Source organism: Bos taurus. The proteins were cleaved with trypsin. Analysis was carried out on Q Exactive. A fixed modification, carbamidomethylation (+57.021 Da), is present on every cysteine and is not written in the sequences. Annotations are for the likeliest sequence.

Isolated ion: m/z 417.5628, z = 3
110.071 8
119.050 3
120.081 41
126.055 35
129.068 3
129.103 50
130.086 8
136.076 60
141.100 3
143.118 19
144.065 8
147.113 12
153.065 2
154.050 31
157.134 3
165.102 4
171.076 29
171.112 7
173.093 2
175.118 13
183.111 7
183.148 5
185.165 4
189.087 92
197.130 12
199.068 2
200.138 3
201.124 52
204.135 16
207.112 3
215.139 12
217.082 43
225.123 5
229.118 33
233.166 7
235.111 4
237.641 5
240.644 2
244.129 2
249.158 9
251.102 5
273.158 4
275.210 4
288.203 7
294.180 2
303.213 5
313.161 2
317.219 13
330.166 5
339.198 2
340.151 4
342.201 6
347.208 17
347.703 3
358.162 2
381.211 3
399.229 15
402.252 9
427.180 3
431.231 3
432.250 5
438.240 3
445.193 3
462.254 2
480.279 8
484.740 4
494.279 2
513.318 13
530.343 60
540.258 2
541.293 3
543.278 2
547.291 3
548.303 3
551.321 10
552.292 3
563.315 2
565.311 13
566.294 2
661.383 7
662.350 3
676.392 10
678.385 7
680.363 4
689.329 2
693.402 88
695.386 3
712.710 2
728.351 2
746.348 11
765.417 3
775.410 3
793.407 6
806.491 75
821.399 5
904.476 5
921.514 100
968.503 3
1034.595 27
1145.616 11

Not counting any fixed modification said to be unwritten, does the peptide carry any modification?
No, there is none to report.

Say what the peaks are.
147.11 y1
303.21 y2
530.34 y4
693.40 y5
347.21 y5^2
806.49 y6
921.51 y7
1034.60 y8
217.08 b2
330.17 b3
445.19 b4
129.10 y1-H2O
130.09 y1-NH3
200.14 y3-NH3^2
513.32 y4-NH3
904.48 y7-NH3
1145.62 y9-H2O
199.07 b2-H2O
427.18 b4-H2O
189.09 a2
201.12 internal ID-CO
229.12 internal ID
340.15 internal EID-H2O
342.20 internal IDL
358.16 internal EID
136.08 Y immonium

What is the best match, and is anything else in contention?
{"SEIDLYNIRK": "almost certain"}
Another precursor seems to contribute: MKEIAEAYLGK [z=3] - y2 204.14, y3 317.22, y4 480.28, y5 551.32, y6 680.36